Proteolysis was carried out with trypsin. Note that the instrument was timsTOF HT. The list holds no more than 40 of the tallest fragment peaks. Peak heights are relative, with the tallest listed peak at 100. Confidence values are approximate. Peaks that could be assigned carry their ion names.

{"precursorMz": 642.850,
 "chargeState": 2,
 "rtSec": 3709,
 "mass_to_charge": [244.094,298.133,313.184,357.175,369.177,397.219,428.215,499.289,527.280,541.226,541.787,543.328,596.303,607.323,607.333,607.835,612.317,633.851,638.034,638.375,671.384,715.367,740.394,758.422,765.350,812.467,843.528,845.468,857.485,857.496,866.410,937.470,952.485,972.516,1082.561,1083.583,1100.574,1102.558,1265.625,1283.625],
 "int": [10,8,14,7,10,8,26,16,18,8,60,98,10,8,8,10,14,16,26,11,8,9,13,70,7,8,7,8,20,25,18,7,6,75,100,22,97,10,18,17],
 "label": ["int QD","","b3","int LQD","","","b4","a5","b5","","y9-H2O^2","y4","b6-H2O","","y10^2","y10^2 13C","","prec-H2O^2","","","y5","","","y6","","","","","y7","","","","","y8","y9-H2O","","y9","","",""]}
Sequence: ALQDVSQPWLK
Certainty: 99%
PTMs: none | Explained intensity: 71% | Bond coverage: 7 of 10 | Observed mass: 1283.685 Da | Order not fixed by the main ion series: P8-K11